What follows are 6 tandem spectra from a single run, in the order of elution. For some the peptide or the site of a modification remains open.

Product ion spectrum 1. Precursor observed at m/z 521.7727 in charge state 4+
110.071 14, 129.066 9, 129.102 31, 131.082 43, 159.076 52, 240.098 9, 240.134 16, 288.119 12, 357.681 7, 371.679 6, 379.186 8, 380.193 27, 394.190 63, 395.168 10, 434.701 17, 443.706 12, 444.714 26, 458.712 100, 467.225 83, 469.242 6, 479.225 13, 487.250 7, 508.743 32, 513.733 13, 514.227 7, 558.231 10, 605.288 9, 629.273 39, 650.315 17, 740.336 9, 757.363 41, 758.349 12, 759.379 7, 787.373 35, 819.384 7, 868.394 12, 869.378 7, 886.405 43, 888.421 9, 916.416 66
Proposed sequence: QKNLKVPSGQNADVQKTDN
Reliability: possible
Observed mass: 2083.062 Da
Fragment matches: 240.134 -> b2-NH3, 605.288 -> y5, 819.384 -> y7

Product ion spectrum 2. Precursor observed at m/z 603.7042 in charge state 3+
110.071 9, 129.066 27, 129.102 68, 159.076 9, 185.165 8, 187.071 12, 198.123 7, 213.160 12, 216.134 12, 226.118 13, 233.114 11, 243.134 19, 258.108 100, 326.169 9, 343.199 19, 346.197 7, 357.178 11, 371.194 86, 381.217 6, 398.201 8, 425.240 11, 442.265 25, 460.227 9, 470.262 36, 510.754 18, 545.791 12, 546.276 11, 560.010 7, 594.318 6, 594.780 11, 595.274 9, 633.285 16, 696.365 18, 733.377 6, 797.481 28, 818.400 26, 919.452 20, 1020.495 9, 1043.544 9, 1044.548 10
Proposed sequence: SKDAIKKKLTGIKHEL
Reliability: possible
Observed mass: 1808.091 Da
Fragment matches: 797.481 -> y14²⁺, 243.134 -> y2-H2O, 216.134 -> b2, 110.071 -> imm H, 398.201 -> y3, 198.123 -> b2-H2O

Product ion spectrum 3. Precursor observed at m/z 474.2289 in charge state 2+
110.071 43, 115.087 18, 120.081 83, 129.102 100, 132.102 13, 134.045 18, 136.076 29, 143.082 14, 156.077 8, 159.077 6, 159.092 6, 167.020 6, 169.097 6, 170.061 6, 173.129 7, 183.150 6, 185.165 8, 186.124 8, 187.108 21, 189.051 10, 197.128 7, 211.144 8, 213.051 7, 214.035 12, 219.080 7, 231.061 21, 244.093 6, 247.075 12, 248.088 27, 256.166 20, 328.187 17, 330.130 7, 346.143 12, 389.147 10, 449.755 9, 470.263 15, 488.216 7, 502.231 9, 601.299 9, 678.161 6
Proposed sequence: AALVDMVND
Reliability: confident
Modifications: none | Source protein: Glutathione S-transferase P (GSTP1, P09211) | Observed mass: 946.443 Da
Fragment matches: 248.088 -> y2, 231.061 -> y2-NH3, 256.166 -> b3, 134.045 -> y1, 115.087 -> a2, 328.187 -> internal LVD, 470.263 -> b5, 143.082 -> b2, 346.143 -> internal VDM, 601.299 -> b6, 330.130 -> y3-NH3

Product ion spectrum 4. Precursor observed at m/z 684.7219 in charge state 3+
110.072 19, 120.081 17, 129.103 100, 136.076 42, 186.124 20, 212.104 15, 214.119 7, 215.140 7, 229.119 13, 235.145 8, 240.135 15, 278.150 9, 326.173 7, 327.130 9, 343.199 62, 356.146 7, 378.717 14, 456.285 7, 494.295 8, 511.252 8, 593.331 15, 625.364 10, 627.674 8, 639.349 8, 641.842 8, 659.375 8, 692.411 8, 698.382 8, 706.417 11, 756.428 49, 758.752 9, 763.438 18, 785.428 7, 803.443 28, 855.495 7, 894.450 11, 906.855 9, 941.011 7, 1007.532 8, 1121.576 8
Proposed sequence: KVGINYQPPTVVPGGDLAKV
Reliability: possible
Observed mass: 2051.144 Da
Fragment matches: 756.428 -> y8, 136.076 -> imm Y, 803.443 -> b7, 212.104 -> internal PGG, 378.717 -> y8²⁺, 625.364 -> y13²⁺, 327.130 -> internal PGGD, 494.295 -> internal PPTVV, 511.252 -> internal PGGDLA, 659.375 -> y7, 785.428 -> b7-H2O, 855.495 -> y9

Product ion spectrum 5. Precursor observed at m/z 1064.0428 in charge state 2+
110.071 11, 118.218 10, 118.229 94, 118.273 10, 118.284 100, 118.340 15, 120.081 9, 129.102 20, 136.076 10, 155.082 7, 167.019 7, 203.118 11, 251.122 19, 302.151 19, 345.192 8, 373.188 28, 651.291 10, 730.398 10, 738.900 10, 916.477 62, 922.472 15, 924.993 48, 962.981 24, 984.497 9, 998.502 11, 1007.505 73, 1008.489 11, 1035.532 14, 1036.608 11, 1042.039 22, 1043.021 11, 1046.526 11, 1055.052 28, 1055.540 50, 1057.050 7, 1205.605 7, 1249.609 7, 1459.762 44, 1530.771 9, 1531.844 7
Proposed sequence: FMPGFAPLTSRGSQQYRAL
Reliability: probable
Modifications: none | Observed mass: 2126.071 Da
Fragment matches: 916.477 -> y17-NH3²⁺, 1055.540 -> precursor-NH3²⁺, 924.993 -> y17²⁺, 1459.762 -> y13-NH3, 1055.052 -> precursor-H2O²⁺, 373.188 -> internal PGFA, 962.981 -> b17²⁺, 302.151 -> internal PGF, 251.122 -> a2, 922.472 -> y8, 998.502 -> b18²⁺, 738.900 -> y13²⁺, 651.291 -> b6, 136.076 -> imm Y, 730.398 -> y13-NH3²⁺, 120.081 -> imm F, 155.082 -> internal PG, 1205.605 -> b11, 1249.609 -> y11-NH3

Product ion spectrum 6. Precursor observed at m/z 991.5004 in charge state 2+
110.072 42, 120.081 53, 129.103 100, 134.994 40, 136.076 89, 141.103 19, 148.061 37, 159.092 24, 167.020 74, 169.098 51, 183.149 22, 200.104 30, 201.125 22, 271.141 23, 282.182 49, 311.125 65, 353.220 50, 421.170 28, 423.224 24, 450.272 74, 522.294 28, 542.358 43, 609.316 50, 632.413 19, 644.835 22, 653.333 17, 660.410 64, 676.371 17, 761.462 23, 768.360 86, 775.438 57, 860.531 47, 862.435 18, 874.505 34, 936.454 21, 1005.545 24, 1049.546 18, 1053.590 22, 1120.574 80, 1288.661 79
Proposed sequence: PALAPPEVVMDPALAAQYE
Reliability: confident
Modifications: none | Source protein: GTP-binding nuclear protein Ran (RAN, P62826) | Observed mass: 1980.986 Da
Fragment matches: 136.076 -> imm Y, 1120.574 -> b11, 1288.661 -> b13, 450.272 -> b5, 311.125 -> y2, 775.438 -> b8, 169.098 -> b2, 353.220 -> b4, 282.182 -> b3, 148.061 -> y1, 874.505 -> b9, 200.104 -> internal AQ, 522.294 -> internal PPEVV, 421.170 -> y3-H2O, 423.224 -> internal PPEV, 1005.545 -> b10, 271.141 -> internal AAQ, 141.103 -> a2, 862.435 -> y8, 653.333 -> internal PPEVVM, 676.371 -> b7

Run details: The study's record names Escherichia coli and Homo sapiens. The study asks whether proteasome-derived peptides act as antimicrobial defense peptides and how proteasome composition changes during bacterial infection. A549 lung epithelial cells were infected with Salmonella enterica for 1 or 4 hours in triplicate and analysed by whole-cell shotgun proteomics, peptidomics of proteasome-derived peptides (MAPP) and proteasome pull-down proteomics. A549 cells infected with Salmonella enterica; MAPP proteasome-peptide isolation, proteasome pull-down and whole-cell extract; trypsin digestion for shotgun; label-free LC-MS/MS on Orbitrap Exploris 480. Experimental condition: strain: A549; material: cells. Digestion protocol: none (no protease). The mass spectrometer used was Orbitrap Exploris 480, with HCD as the fragmentation method.